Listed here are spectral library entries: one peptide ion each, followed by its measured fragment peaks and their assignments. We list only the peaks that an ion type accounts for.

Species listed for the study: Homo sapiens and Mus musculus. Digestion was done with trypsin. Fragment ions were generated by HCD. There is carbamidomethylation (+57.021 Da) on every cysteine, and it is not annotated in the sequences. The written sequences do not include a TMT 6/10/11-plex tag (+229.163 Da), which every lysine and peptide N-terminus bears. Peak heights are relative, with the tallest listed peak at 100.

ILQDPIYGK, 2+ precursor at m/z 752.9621
```text
230.17  100 [whole tag];
806.49  51 [y5];
376.27  44 [y1];
699.42  43 [b4];
433.30  26 [y2];
343.25  24 [b1];
315.26  16 [a1];
596.36  16 [y3];
456.34  14 [b2];
1162.66  8 [y8];
584.39  8 [b3]
```
Certainty: very high, 99%

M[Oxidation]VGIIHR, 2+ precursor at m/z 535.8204
```text
503.82  100 [precursor-CH4SO²⁺];
175.12  44 [y1];
582.38  29 [b4-CH4SO];
230.17  26 [whole tag];
695.46  24 [b5-CH4SO];
110.07  16 [Imm-H];
469.30  14 [b3-CH4SO];
295.15  12 [y2-NH3];
694.43  8 [y6];
595.36  6 [y5];
158.09  5 [y1-NH3];
677.41  5 [y6-NH3];
646.38  5 [b4];
412.27  3 [b2-CH4SO];
425.26  3 [y3];
312.18  3 [y2];
408.23  3 [y3-NH3];
377.20  2 [b1]
```
Certainty: very high, 99%

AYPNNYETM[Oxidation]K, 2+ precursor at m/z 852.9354
```text
301.21  100 [b1];
464.27  92 [b2];
230.17  91 [whole tag];
820.94  71 [precursor-CH4SO²⁺];
436.27  52 [a2];
273.21  51 [a1];
1177.60  47 [y8-CH4SO];
376.27  36 [y1];
459.31  26 [y2-CH4SO];
560.36  21 [y3-CH4SO];
952.47  19 [b6];
789.41  19 [b5];
924.48  17 [a6];
689.40  16 [y4-CH4SO];
1081.53  13 [b7];
1182.57  10 [b8];
675.36  9 [b4];
1340.66  8 [y9-CH4SO];
212.10  7 [int PN]
```
Certainty: very high, 99%

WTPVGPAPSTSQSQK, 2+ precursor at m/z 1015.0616
```text
230.17  100 [whole tag];
517.30  47 [b2];
416.25  45 [b1];
1092.60  29 [y8 isotope];
1091.59  28 [y8];
376.28  25 [y1];
388.25  21 [a1];
591.37  18 [y3];
1317.71  18 [y11 isotope];
489.30  14 [a2];
1316.71  13 [y11];
504.34  11 [y2];
770.44  11 [b5];
713.42  11 [b4];
1260.69  9 [y10 isotope];
1259.68  8 [y10];
685.42  8 [a4];
499.29  7 [b2-H2O];
806.45  7 [y5];
1512.82  7 [y13];
907.50  7 [y6];
719.42  5 [y4];
938.53  5 [b7];
546.80  4 [y8²⁺ isotope];
422.24  4 [int PVGPA];
546.30  4 [y8²⁺];
487.30  4 [y2-NH3];
254.15  4 [int PVG]
```
Certainty: very high, 99%